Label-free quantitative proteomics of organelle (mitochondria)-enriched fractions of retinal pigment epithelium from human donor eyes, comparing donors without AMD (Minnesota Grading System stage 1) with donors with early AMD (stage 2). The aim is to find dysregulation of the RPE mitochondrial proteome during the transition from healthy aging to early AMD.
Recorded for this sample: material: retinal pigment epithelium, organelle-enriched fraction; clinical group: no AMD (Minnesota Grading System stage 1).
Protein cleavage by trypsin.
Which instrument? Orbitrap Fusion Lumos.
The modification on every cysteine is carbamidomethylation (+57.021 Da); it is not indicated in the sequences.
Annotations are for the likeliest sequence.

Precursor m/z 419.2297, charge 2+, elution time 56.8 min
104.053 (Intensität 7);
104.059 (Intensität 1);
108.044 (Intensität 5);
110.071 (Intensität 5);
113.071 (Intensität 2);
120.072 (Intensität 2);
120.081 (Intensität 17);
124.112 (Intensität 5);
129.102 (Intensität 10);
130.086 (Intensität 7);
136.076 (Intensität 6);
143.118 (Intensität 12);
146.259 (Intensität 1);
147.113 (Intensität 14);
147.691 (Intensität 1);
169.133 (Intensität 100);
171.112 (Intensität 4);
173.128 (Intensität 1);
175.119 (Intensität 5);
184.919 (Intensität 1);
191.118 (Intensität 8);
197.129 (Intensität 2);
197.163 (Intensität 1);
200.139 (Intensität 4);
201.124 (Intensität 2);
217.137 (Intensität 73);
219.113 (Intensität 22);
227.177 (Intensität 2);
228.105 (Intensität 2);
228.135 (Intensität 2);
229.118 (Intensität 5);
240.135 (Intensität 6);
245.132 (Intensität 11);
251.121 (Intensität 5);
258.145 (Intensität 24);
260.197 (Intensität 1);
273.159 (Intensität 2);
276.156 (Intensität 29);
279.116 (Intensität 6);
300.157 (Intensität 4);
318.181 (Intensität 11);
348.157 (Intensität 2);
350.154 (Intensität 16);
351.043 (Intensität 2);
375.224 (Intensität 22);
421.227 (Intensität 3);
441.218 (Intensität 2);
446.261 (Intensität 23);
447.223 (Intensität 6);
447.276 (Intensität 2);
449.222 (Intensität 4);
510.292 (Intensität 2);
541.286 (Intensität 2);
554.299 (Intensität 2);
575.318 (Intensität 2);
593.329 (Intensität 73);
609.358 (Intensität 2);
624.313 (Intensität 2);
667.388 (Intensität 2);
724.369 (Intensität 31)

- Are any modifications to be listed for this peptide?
  None to report.

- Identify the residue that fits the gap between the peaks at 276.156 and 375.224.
  Subtraction gives 99.068, which matches the residue mass of valine (V) (99.068).

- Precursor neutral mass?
  It comes to 836.445 Da, via (m/z − 1.00728) × 2.

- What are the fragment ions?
  104.053: immonium M | 120.081: immonium F | 129.102: y1-H2O | 130.086: y1-NH3 | 143.118: int. AV-CO | 147.113: y1 | 171.112: int. AV | 191.118: int. FA-CO | 201.124: int. VE-CO | 217.137: a2 | 219.113: int. FA | 229.118: int. VE | 245.132: b2 | 251.121: int. MF-CO | 258.145: y2-H2O | 276.156: y2 | 279.116: int. MF | 300.157: int. AVE | 318.181: int. FAV | 350.154: int. MFA | 375.224: y3 | 446.261: y4 | 447.223: int. FAVE | 449.222: int. MFAV | 575.318: y5-H2O | 593.329: y5 | 724.369: y6

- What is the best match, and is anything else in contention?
  LMFAVEK (99%)